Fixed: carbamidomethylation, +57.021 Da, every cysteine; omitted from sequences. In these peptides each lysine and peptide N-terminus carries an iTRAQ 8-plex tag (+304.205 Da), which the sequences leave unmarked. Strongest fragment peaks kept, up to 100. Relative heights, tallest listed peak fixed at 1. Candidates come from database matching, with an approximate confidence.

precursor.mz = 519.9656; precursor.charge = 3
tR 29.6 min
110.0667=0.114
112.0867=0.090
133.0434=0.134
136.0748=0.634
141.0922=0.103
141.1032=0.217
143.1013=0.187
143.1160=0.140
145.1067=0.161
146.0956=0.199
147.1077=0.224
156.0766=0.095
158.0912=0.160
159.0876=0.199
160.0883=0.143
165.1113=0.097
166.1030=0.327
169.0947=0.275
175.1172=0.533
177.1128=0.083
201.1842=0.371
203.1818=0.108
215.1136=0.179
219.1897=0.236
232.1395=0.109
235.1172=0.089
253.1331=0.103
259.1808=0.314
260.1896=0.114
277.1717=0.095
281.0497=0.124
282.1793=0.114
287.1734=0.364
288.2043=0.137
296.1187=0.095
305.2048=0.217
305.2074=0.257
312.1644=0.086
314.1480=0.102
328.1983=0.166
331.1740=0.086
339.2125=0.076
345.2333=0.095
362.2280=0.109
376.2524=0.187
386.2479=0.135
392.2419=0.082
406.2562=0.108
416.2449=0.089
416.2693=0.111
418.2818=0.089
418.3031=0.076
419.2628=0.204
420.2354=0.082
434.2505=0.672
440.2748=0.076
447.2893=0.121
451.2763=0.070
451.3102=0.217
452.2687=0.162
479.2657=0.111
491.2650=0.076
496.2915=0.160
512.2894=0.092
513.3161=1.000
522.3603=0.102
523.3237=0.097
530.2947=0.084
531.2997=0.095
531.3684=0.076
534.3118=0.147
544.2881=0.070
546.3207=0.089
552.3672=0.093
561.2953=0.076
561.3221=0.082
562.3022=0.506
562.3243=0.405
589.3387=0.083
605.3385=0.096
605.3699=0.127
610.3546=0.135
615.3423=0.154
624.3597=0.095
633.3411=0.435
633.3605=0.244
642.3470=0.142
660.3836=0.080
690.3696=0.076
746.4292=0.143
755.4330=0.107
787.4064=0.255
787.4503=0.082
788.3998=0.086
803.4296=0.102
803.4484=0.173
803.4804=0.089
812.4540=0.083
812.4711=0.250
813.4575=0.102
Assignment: EQALGLEPALGR
Reliability: 0.99
Could also be: nothing close
Modified residues: only the fixed ones; Calculated monoisotopic mass: 1556.8829 Da; Precursor error: -5.1 ppm; Explained intensity: 33%; Bond coverage: 9 of 11; Source protein: Hormone-sensitive lipase (LIPE, A0ABI7X9A8); Species: Felis catus; Neutral mass: 1556.875 Da; Residues whose order the peaks leave open: P8-L10
Explained peaks: 112.09 is immonium R-NH3, 158.09 is y1-NH3, 175.12 is y1, 215.11 is y2-NH3, 232.14 is y2, 282.18 is internal PAL, 305.21 is tag ion, 328.20 is y3-NH3, 406.26 is a1, 434.25 is b1, 496.29 is y5-NH3, 513.32 is y5, 534.31 is a2, 544.29 is b2-H2O, 562.30 is b2, 615.34 is b3-H2O, 633.34 is b3, 642.35 is y6, 746.43 is b4, 755.43 is y7, 803.45 is b5, 812.45 is y8

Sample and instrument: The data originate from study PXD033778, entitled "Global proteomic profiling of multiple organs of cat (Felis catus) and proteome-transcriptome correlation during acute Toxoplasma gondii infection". Sample species: Felis catus. The peptides come from proteins digested with trypsin. The mass spectrometer was TripleTOF 5600.